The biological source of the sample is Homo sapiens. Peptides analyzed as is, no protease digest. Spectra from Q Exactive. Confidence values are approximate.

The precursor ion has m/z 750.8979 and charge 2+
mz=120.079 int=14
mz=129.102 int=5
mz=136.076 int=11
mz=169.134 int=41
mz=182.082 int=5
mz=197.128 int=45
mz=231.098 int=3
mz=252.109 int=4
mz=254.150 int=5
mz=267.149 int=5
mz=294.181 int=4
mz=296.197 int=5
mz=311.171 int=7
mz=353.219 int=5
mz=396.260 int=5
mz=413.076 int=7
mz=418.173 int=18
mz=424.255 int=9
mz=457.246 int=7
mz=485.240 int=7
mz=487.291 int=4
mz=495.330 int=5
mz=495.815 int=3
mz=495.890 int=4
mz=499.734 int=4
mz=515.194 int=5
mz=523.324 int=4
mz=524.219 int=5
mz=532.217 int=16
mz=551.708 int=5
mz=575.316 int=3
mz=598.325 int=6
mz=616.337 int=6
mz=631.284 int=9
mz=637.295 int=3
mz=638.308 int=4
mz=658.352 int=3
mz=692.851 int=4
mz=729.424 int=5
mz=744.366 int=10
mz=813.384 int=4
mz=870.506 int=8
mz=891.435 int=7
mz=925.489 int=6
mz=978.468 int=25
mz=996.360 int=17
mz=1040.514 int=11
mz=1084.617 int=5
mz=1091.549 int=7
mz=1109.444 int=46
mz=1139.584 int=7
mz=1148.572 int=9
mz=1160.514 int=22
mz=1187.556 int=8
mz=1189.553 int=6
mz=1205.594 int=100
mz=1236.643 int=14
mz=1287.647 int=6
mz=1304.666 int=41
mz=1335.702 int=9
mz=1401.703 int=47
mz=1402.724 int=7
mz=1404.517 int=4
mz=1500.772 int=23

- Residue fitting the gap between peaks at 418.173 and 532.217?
  Gap 114.044: asparagine (N), residue mass 114.043.

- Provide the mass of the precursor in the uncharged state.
  Mass (neutral) 1499.781 Da, computed as (m/z − 1.00728) × 2.

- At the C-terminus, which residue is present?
  Phenylalanine (F).

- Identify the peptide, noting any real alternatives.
  VPVGGLSFLVNHDF (0.99)

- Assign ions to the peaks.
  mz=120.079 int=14 immonium F
mz=129.102 int=5 ?
mz=136.076 int=11 ?
mz=169.134 int=41 a2
mz=182.082 int=5 ?
mz=197.128 int=45 b2
mz=231.098 int=3 ?
mz=252.109 int=4 int NH
mz=254.150 int=5 int PVG
mz=267.149 int=5 ?
mz=294.181 int=4 ?
mz=296.197 int=5 b3
mz=311.171 int=7 int PVGG
mz=353.219 int=5 b4
mz=396.260 int=5 ?
mz=413.076 int=7 ?
mz=418.173 int=18 y3
mz=424.255 int=9 int PVGGL
mz=457.246 int=7 ?
mz=485.240 int=7 ?
mz=487.291 int=4 ?
mz=495.330 int=5 a6
mz=495.815 int=3 ?
mz=495.890 int=4 ?
mz=499.734 int=4 ?
mz=515.194 int=5 y4-NH3
mz=523.324 int=4 b6
mz=524.219 int=5 ?
mz=532.217 int=16 y4
mz=551.708 int=5 ?
mz=575.316 int=3 ?
mz=598.325 int=6 ?
mz=616.337 int=6 ?
mz=631.284 int=9 y5
mz=637.295 int=3 ?
mz=638.308 int=4 ?
mz=658.352 int=3 ?
mz=692.851 int=4 y13-NH3²⁺
mz=729.424 int=5 ?
mz=744.366 int=10 y6
mz=813.384 int=4 ?
mz=870.506 int=8 b9
mz=891.435 int=7 y7
mz=925.489 int=6 ?
mz=978.468 int=25 y8
mz=996.360 int=17 ?
mz=1040.514 int=11 ?
mz=1084.617 int=5 ?
mz=1091.549 int=7 y9
mz=1109.444 int=46 ?
mz=1139.584 int=7 ?
mz=1148.572 int=9 y10
mz=1160.514 int=22 ?
mz=1187.556 int=8 ?
mz=1189.553 int=6 ?
mz=1205.594 int=100 y11
mz=1236.643 int=14 ?
mz=1287.647 int=6 y12-NH3
mz=1304.666 int=41 y12
mz=1335.702 int=9 b13
mz=1401.703 int=47 y13
mz=1402.724 int=7 ?
mz=1404.517 int=4 ?
mz=1500.772 int=23 ?

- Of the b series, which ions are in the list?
  b2, b3, b4, b6, b9 and b13.

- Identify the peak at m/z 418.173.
  mz=418.173; ion=y3; description=the last 3 residues (HDF), charge 1+

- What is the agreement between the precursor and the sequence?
  The expected m/z is 750.8959, making the error +2.7 ppm.